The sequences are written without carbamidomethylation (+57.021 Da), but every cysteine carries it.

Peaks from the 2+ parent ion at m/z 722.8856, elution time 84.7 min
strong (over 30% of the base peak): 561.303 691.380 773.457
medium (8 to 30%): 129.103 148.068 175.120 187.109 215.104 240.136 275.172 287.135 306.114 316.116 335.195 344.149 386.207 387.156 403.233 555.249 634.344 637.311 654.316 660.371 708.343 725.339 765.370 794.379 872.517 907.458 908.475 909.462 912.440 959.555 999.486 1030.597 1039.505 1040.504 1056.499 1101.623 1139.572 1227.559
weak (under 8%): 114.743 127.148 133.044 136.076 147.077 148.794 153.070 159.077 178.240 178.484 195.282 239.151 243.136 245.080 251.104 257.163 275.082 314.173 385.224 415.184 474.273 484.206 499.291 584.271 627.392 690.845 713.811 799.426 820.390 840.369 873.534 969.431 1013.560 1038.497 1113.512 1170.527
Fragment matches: 147.077 = y1 +Q, 275.172 = y2 +K, 403.233 = y3 +Q, 474.273 = y4 +A, 561.303 = y5 +S, 660.371 = y6 +V, 773.457 = y7 +L, 872.517 = y8 +V, 959.555 = y9 +S, 1030.597 = y10 +A, 1101.623 = y11 +A, 215.104 = b2 +VD, 344.149 = b3 +E, 415.184 = b4 +A, 257.163 = y2-H2O, 385.224 = y3-H2O, 386.207 = y3-NH3, 1013.560 = y10-NH3, 555.249 = b6-H2O, 654.316 = b7-H2O, 187.109 = a2, 287.135 = int SAQ, 316.116 = int DEA, 387.156 = int DEAA
Proposed peptide: VDEAASVLVSAQKQ
P(correct): 99%
Mods: none
Elemental formula: C61H105N17O23
Precursor mass error: -0.2 ppm
Order taken from the database: V1-D2

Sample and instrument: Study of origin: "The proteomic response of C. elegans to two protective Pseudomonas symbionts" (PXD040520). Organism: Caenorhabditis elegans. The study asks how two protective Pseudomonas isolates from the natural C. elegans microbiota change the host proteome. Wild-type worms were raised on peptone-free medium plates with lawns of P. lurida MYb11, P. fluorescens MYb115 or the control E. coli OP50, and were harvested as young adults, with four biological replicates per diet. Proteins were subjected to digestion with trypsin. Data were collected with HCD fragmentation on Orbitrap Fusion Lumos.